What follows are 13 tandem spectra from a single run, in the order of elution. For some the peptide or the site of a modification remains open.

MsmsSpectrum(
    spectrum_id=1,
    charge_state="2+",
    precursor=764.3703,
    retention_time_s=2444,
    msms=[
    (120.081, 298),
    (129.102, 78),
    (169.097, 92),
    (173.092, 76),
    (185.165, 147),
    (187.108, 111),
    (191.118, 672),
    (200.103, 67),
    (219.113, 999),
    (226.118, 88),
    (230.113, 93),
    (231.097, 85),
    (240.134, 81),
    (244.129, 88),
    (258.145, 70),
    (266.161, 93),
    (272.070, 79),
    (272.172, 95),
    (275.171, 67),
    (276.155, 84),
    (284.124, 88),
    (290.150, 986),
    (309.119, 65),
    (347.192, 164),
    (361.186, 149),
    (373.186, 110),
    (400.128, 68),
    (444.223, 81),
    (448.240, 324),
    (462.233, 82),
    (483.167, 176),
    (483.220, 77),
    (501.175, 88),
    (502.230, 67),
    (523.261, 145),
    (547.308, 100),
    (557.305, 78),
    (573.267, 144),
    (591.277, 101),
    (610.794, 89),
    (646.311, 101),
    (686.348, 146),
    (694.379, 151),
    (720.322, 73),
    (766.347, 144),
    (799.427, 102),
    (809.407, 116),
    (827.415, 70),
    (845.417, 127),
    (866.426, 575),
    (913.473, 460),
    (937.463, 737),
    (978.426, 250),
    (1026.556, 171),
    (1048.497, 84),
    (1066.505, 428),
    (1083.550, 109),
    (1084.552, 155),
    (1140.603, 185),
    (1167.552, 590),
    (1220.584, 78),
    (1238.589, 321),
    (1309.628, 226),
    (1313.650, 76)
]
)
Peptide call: AFAATEAGDFVTAEK
Reliability: very strong, 99%
Modifications: none
Share of listed intensity explained: 67%
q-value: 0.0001
Source protein: Sll0886 protein (sll0886, Q55362)
Fragment matches: 276.155 = y2; 347.192 = y3; 448.240 = y4; 547.308 = y5; 694.379 = y6; 809.407 = y7; 866.426 = y8; 937.463 = y9; 1066.505 = y10; 1167.552 = y11; 1238.589 = y12; 1309.628 = y13; 219.113 = b2; 290.150 = b3; 361.186 = b4; 462.233 = b5; 591.277 = b6; 129.102 = y1-H2O; 258.145 = y2-H2O; 1048.497 = y10-H2O; 1220.584 = y12-H2O; 610.794 = y12-H2O++; 646.311 = y13-H2O++; 444.223 = b5-H2O; 573.267 = b6-H2O; 191.118 = a2; 173.092 = int AT; 226.118 = int AAT-H2O; 231.097 = int TE; 244.129 = int AAT; 120.081 = imm(F)

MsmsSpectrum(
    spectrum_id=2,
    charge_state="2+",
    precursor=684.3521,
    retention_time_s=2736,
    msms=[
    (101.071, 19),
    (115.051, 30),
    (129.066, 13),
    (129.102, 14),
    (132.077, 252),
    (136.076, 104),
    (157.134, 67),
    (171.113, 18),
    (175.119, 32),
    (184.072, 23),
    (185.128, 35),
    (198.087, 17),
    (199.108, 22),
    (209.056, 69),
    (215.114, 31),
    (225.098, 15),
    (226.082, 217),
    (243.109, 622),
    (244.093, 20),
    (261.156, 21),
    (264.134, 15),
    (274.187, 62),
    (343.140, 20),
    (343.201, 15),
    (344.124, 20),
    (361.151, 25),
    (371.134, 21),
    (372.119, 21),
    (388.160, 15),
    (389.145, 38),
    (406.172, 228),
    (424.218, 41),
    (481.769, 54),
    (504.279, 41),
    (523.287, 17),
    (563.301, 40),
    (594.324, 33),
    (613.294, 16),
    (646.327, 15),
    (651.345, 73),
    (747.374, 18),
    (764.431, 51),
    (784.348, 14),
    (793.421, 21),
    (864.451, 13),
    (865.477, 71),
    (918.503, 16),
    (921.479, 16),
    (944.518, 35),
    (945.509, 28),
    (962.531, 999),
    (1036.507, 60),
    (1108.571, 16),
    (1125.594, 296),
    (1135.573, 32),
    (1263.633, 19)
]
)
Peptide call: NQYPTLFTEVR
Reliability: very strong, 99%
Modifications: none
Share of listed intensity explained: 75%
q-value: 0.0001
Source protein: Acetylornithine aminotransferase (argD, P73133)
Fragment matches: 175.119 = y1; 274.187 = y2; 504.279 = y4; 651.345 = y5; 764.431 = y6; 865.477 = y7; 962.531 = y8; 481.769 = y8++; 1125.594 = y9; 563.301 = y9++; 243.109 = b2; 406.172 = b3; 944.518 = y8-H2O; 945.509 = y8-NH3; 1108.571 = y9-NH3; 225.098 = b2-H2O; 226.082 = b2-NH3; 388.160 = b3-H2O; 389.145 = b3-NH3; 215.114 = a2; 171.113 = int PT-CO; 199.108 = int PT; 101.071 = imm(Q); 136.076 = imm(Y)

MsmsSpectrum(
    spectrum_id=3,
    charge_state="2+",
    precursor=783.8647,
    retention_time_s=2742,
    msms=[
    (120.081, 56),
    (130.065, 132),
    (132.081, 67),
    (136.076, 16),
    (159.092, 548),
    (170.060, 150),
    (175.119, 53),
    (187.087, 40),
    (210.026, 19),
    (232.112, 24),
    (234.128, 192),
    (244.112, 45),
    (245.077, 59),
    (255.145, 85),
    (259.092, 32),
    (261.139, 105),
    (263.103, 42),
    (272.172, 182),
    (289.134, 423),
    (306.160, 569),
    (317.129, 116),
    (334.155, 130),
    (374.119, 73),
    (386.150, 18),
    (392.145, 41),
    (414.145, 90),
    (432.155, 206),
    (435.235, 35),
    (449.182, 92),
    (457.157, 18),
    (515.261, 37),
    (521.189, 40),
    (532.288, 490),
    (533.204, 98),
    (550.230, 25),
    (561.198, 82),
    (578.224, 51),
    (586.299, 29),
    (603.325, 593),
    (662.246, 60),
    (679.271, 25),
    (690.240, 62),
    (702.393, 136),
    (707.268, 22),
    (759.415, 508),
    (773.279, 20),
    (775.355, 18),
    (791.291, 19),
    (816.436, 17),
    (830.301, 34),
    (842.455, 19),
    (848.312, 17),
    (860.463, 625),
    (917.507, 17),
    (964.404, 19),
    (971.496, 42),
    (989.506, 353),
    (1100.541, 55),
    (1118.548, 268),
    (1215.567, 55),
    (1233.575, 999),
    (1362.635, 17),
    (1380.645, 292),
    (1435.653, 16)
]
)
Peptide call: WFDEETGVAPYPR
Reliability: very strong, 99%
Modifications: none
Share of listed intensity explained: 76%
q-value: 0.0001
Source protein: Sll0224 protein (sll0224, P72707)
Fragment matches: 175.119 = y1; 272.172 = y2; 435.235 = y3; 532.288 = y4; 603.325 = y5; 702.393 = y6; 759.415 = y7; 860.463 = y8; 989.506 = y9; 1118.548 = y10; 1233.575 = y11; 1380.645 = y12; 334.155 = b2; 449.182 = b3; 578.224 = b4; 707.268 = b5; 964.404 = b8; 255.145 = y2-NH3; 515.261 = y4-NH3; 586.299 = y5-NH3; 842.455 = y8-H2O; 971.496 = y9-H2O; 1100.541 = y10-H2O; 1215.567 = y11-H2O; 1362.635 = y12-H2O; 306.160 = a2; 550.230 = a4; 679.271 = a5; 775.355 = p-NH3++; 245.077 = int DE; 259.092 = int EE; 263.103 = int FD; 374.119 = int DEE; 392.145 = int FDE; 521.189 = int FDEE; 120.081 = imm(F); 136.076 = imm(Y); 159.092 = imm(W)

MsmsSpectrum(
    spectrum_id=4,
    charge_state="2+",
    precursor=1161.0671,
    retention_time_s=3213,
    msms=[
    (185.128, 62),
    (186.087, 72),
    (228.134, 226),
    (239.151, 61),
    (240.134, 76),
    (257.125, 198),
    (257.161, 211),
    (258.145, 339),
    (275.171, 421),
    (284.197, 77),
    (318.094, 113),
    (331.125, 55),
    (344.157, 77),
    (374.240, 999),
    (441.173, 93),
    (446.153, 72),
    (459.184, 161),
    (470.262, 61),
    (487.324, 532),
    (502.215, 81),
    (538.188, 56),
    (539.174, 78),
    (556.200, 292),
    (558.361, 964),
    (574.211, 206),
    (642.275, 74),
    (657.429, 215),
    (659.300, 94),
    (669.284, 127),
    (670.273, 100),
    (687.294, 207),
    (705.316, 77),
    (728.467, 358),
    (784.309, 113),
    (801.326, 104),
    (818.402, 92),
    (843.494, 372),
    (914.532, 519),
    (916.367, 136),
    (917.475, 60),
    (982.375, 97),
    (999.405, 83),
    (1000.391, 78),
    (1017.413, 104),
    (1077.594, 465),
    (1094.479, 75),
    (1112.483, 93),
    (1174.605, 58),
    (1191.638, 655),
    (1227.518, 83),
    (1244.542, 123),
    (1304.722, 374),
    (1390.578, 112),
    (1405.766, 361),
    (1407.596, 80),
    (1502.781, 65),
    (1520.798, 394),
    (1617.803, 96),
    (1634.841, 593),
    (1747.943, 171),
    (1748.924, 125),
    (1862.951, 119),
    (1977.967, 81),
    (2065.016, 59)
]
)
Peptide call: AGQSDDLNDTLNYADAVAIVQK
Reliability: very strong, 99%
Modifications: none
Share of listed intensity explained: 90%
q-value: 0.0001
Source protein: Probable dihydroneopterin aldolase (folB, P74342)
Fragment matches: 275.171 = y2; 374.240 = y3; 487.324 = y4; 558.361 = y5; 657.429 = y6; 728.467 = y7; 843.494 = y8; 914.532 = y9; 1077.594 = y10; 1191.638 = y11; 1304.722 = y12; 1405.766 = y13; 1520.798 = y14; 1634.841 = y15; 1862.951 = y17; 1977.967 = y18; 2065.016 = y19; 257.125 = b3; 344.157 = b4; 459.184 = b5; 574.211 = b6; 687.294 = b7; 916.367 = b9; 1017.413 = b10; 1244.542 = b12; 1407.596 = b13; 257.161 = y2-H2O; 258.145 = y2-NH3; 1174.605 = y11-NH3; 1502.781 = y14-H2O; 1617.803 = y15-NH3; 441.173 = b5-H2O; 556.200 = b6-H2O; 669.284 = b7-H2O; 670.273 = b7-NH3; 784.309 = b8-NH3; 999.405 = b10-H2O; 1000.391 = b10-NH3; 1112.483 = b11-H2O; 1227.518 = b12-NH3; 1390.578 = b13-NH3; 659.300 = a7; 185.128 = int AI; 186.087 = int GQ; 228.134 = int LN; 284.197 = int VAI; 318.094 = int SDD; 331.125 = int QSD; 446.153 = int QSDD

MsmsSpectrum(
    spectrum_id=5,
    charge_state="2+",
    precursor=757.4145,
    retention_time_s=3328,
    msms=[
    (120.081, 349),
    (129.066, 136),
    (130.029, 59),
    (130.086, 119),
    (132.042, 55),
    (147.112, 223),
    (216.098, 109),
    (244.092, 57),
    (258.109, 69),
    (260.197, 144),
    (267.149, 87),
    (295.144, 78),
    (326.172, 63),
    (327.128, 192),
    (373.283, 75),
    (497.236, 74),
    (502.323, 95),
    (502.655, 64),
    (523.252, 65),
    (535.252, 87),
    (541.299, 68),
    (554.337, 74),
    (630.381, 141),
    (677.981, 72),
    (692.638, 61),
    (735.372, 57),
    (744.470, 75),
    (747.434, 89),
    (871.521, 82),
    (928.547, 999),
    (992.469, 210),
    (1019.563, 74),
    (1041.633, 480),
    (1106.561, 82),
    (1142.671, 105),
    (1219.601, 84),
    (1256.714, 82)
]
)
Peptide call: GAENTLGQIQELLK
Reliability: very strong, 99%
Modifications: none
Share of listed intensity explained: 58%
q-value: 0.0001
Source protein: Slr1505 protein (slr1505, P73943)
Fragment matches: 147.112 = y1; 260.197 = y2; 373.283 = y3; 502.323 = y4; 630.381 = y5; 871.521 = y7; 928.547 = y8; 1041.633 = y9; 1142.671 = y10; 1256.714 = y11; 129.066 = b2; 258.109 = b3; 130.086 = y1-NH3; 216.098 = int NT; 244.092 = int EN

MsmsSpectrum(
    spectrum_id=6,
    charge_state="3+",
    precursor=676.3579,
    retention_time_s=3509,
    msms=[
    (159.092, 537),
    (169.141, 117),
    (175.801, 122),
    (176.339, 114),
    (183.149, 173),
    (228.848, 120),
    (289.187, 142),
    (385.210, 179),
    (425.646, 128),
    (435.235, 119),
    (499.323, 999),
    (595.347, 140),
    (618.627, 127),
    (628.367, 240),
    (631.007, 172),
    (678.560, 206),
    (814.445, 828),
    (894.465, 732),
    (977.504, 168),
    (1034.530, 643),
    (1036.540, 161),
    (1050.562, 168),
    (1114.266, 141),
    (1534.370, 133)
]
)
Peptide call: LGVDPLGGANVGYWEPIAAK
Reliability: strong, 90%
Modifications: none
Share of listed intensity explained: 72%
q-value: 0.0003
Source protein: Phosphoglucomutase (pgm, P74643)
Fragment matches: 289.187 = y3; 499.323 = y5; 628.367 = y6; 814.445 = y7; 977.504 = y8; 1034.530 = y9; 385.210 = b4; 595.347 = b6; 894.465 = b10; 1050.562 = b12; 159.092 = imm(W)

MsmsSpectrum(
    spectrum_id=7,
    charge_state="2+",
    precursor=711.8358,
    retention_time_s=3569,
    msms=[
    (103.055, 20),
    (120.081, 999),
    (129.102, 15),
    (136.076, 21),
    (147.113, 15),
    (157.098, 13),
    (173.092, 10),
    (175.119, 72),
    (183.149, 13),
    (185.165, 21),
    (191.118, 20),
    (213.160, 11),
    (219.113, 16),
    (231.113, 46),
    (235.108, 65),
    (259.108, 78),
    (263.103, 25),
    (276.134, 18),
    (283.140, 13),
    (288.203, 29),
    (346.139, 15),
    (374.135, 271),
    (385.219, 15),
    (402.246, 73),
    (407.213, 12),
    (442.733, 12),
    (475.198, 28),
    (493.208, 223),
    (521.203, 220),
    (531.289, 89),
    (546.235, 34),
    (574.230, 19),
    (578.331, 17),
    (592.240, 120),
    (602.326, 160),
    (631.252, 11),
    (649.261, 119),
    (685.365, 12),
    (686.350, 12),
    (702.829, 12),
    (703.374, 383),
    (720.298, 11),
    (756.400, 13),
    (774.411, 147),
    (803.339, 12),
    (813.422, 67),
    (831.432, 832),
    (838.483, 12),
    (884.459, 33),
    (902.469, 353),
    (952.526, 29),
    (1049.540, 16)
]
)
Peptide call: [Gln->pyro-Glu]-QFDFAGATAENLR
Reliability: very strong, 99%
Modifications: cyclisation to pyroglutamate on the N-terminus
Share of listed intensity explained: 95%
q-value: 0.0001
Source protein: Histidinol dehydrogenase (hisD, P73058)
Fragment matches: 175.119 = y1; 288.203 = y2; 402.246 = y3; 531.289 = y4; 602.326 = y5; 703.374 = y6; 774.411 = y7; 831.432 = y8; 902.469 = y9; 1049.540 = y10; 259.108 = b2; 374.135 = b3; 521.203 = b4; 592.240 = b5; 649.261 = b6; 720.298 = b7; 385.219 = y3-NH3; 685.365 = y6-H2O; 686.350 = y6-NH3; 756.400 = y7-H2O; 813.422 = y8-H2O; 407.213 = y8-H2O++; 884.459 = y9-H2O; 442.733 = y9-H2O++; 574.230 = b5-H2O; 631.252 = b6-H2O; 803.339 = b8-H2O; 231.113 = a2; 346.139 = a3; 493.208 = a4; 702.829 = p-H2O++; 173.092 = int AT; 191.118 = int FA-CO; 219.113 = int FA; 235.108 = int FD-CO; 263.103 = int FD; 276.134 = int FAG; 120.081 = imm(F)

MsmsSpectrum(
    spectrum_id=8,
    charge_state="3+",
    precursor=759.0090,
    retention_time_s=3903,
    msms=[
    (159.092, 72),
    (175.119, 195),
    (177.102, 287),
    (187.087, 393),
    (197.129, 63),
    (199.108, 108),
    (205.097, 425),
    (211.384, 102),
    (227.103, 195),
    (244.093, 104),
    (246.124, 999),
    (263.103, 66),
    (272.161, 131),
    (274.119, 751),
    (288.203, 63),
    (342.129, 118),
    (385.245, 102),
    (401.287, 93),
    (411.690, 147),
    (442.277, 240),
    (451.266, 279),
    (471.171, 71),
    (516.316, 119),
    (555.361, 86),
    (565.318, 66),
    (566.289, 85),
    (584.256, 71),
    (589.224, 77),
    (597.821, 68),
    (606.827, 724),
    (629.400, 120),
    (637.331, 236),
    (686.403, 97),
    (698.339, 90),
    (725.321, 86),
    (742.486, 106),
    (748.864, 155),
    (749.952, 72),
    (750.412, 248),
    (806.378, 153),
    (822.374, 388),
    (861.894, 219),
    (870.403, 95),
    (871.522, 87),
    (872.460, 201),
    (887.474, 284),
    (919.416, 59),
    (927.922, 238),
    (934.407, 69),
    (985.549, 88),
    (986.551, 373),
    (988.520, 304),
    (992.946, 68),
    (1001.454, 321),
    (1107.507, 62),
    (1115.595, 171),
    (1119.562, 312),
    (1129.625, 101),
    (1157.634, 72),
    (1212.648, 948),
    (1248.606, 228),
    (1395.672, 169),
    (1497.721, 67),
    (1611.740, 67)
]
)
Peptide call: SWFDQDTFEMTHLADYLR
Reliability: very strong, 99%
Modifications: none
Share of listed intensity explained: 46%
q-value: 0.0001
Source protein: Sll0735 protein (sll0735, P74630)
Fragment matches: 175.119 = y1; 288.203 = y2; 451.266 = y3; 566.289 = y4; 637.331 = y5; 750.412 = y6; 887.474 = y7; 988.520 = y8; 1119.562 = y9; 1248.606 = y10; 1395.672 = y11; 698.339 = y11++; 748.864 = y12++; 1611.740 = y13; 806.378 = y13++; 870.403 = y14++; 927.922 = y15++; 1001.454 = y16++; 274.119 = b2; 861.894 = y14-NH3++; 992.946 = y16-NH3++; 246.124 = a2; 244.093 = int DQ; 263.103 = int FD; 159.092 = imm(W)

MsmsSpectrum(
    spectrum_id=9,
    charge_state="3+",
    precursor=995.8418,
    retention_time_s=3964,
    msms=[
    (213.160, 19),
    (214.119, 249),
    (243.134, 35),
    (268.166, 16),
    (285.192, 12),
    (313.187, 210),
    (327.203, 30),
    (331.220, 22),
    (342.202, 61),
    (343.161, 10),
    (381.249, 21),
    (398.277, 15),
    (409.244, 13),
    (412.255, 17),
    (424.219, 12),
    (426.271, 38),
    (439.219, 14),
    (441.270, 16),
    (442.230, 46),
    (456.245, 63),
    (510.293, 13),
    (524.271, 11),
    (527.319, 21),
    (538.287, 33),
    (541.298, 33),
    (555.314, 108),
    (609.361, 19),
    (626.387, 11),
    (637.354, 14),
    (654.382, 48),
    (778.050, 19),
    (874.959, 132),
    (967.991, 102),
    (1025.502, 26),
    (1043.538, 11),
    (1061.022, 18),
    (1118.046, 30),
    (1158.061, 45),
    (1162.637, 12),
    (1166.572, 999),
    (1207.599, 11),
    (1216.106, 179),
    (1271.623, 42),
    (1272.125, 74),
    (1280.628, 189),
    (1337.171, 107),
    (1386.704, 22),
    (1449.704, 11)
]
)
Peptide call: VNVIEVPNADADAALMAEYIGQQLERR
Reliability: strong, 90%
Modifications: none
Share of listed intensity explained: 92%
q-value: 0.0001
Source protein: Small ribosomal subunit protein uS3 (rpsC, P73314)
Fragment matches: 331.220 = y2; 1162.637 = y9; 874.959 = y15++; 967.991 = y17++; 1025.502 = y18++; 1061.022 = y19++; 1118.046 = y20++; 1166.572 = y21++; 1216.106 = y22++; 1280.628 = y23++; 1337.171 = y24++; 1386.704 = y25++; 214.119 = b2; 313.187 = b3; 426.271 = b4; 555.314 = b5; 654.382 = b6; 342.202 = y5-H2O++; 1158.061 = y21-NH3++; 1207.599 = y22-NH3++; 1271.623 = y23-H2O++; 1272.125 = y23-NH3++; 409.244 = b4-NH3; 538.287 = b5-NH3; 637.354 = b6-NH3; 285.192 = a3; 398.277 = a4; 527.319 = a5; 626.387 = a6; 213.160 = int VI; 243.134 = int IE; 327.203 = int NVI; 441.270 = int VIEV; 456.245 = int NVIE

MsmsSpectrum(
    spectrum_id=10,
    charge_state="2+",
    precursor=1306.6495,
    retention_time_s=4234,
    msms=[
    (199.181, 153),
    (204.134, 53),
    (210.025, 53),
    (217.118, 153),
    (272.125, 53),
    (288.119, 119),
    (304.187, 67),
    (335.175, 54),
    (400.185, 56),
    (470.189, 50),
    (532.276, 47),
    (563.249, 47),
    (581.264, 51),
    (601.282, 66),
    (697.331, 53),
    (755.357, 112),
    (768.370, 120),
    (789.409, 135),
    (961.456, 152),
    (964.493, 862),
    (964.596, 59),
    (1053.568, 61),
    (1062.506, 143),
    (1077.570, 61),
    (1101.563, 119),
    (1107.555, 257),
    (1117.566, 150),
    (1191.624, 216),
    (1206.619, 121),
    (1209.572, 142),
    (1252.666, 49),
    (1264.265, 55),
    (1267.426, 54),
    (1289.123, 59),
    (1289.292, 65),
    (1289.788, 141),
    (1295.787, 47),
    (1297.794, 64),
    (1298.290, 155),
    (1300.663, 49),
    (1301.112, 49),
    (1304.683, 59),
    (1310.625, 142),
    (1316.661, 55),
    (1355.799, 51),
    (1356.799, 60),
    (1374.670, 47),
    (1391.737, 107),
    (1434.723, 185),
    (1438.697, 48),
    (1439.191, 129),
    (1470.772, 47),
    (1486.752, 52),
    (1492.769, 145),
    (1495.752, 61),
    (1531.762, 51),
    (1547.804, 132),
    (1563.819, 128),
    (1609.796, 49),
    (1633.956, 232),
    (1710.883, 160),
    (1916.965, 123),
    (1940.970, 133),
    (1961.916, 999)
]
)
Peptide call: AEASEALTEFATSLNIPVANTFMGK
Reliability: very strong, 98%
Modifications: none
Share of listed intensity explained: 34%
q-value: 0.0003
Source protein: Acetolactate synthase (ilvB, P73918)
Fragment matches: 204.134 = y2; 335.175 = y3; 697.331 = y6; 768.370 = y7; 964.493 = y9; 1077.570 = y10; 1191.624 = y11; 1304.683 = y12; 1391.737 = y13; 1492.769 = y14; 1563.819 = y15; 1710.883 = y16; 1940.970 = y18; 1206.619 = y23++; 272.125 = b3; 470.189 = b5-H2O; 755.357 = b8-H2O; 288.119 = int EAS

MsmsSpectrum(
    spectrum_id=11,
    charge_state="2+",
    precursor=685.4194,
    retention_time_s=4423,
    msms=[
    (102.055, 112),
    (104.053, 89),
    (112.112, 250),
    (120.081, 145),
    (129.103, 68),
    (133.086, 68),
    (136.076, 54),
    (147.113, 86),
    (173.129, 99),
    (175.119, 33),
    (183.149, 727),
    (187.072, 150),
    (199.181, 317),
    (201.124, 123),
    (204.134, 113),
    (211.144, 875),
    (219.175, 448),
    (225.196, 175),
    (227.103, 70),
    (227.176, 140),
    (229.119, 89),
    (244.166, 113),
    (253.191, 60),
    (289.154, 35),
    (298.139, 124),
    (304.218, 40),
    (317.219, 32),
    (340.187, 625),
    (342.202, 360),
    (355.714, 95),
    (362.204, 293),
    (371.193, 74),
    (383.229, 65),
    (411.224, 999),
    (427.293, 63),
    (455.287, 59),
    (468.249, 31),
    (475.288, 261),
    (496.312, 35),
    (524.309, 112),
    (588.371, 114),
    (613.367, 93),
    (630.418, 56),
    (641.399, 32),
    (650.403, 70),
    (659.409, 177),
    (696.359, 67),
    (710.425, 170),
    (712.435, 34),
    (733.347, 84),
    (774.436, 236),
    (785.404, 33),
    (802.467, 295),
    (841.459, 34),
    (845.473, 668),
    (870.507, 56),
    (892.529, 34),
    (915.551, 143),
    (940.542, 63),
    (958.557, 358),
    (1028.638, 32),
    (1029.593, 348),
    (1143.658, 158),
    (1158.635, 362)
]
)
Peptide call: LLDLLGDLSLLGK
Reliability: very strong, 99%
Modifications: none
Share of listed intensity explained: 17%
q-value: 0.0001
Source protein: UDP-3-O-acyl-N-acetylglucosamine deacetylase (lpxC, P72988)
Fragment matches: 147.113 = y1; 204.134 = y2; 317.219 = y3; 630.418 = y6; 802.467 = y8; 915.551 = y9; 1028.638 = y10; 1143.658 = y11; 227.176 = b2; 342.202 = b3; 455.287 = b4; 940.542 = b9; 129.103 = y1-H2O; 199.181 = a2; 427.293 = a4

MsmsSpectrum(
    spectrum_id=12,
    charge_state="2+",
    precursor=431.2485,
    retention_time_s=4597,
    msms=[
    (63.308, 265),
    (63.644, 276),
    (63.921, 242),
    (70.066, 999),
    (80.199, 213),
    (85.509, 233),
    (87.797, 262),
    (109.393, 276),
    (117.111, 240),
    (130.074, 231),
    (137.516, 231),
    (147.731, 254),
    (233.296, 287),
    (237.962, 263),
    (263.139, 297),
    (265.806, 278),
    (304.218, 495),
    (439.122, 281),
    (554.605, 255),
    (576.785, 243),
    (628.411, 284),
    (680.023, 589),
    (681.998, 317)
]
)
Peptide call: LAMLGLPF
Reliability: weak, 60%
Lower-ranked matches: something unlisted [weak, 40%]
Fragment matches: 263.139 = y2; 70.066 = imm(P)

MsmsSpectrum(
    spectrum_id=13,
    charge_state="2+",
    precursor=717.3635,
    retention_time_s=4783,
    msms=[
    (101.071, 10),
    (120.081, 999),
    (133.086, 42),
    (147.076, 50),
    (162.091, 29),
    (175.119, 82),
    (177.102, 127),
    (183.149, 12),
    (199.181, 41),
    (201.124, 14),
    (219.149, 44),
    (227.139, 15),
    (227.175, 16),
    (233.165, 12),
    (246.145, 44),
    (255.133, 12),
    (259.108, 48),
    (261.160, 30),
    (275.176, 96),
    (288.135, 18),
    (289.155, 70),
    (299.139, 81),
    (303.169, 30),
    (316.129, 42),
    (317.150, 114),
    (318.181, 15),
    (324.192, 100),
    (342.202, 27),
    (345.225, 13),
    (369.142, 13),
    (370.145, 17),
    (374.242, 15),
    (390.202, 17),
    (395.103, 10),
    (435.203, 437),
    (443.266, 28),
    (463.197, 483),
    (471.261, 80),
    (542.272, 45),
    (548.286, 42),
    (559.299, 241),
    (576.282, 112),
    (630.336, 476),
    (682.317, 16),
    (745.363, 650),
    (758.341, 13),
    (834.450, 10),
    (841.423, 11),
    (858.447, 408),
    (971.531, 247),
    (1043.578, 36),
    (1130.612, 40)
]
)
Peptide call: [Gln->pyro-Glu]-QFGFLIDAPTWR
Reliability: very strong, 99%
Modifications: cyclisation to pyroglutamate on the N-terminus
Share of listed intensity explained: 79%
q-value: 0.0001
Source protein: Slr1189 protein (slr1189, P74718)
Fragment matches: 175.119 = y1; 559.299 = y4; 630.336 = y5; 745.363 = y6; 858.447 = y7; 971.531 = y8; 259.108 = b2; 316.129 = b3; 463.197 = b4; 576.282 = b5; 542.272 = y4-NH3; 841.423 = y7-NH3; 288.135 = a3; 435.203 = a4; 548.286 = a5; 199.181 = int LI-CO; 227.175 = int LI; 233.165 = int FL-CO; 261.160 = int FL; 318.181 = int GFL; 342.202 = int LID; 374.242 = int FLI; 101.071 = imm(Q); 120.081 = imm(F)

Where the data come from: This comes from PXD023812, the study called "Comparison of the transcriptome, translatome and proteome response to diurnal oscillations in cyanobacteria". Sample organism: Synechocystis sp. PCC 6803 substr. GT-I. The study asks why oscillating transcription under day-night cycles does not translate into oscillating protein levels in cyanobacteria. Synechocystis sp. PCC 6803 was grown in a turbidostat photobioreactor under an artificial sinusoidal day-night light regime and sampled at five diurnal time points in duplicate. The runs are the shotgun proteomics layer of a transcriptome, translatome and proteome comparison. Sample conditions: strain: PCC 6803 substrain GT-I; material: cells; medium: BG-11; setting: turbidostat photobioreactor, artificial day-night light regime, 7% CO2. Protease for the digest: trypsin. Instrument = Q Exactive HF; fragmentation = HCD.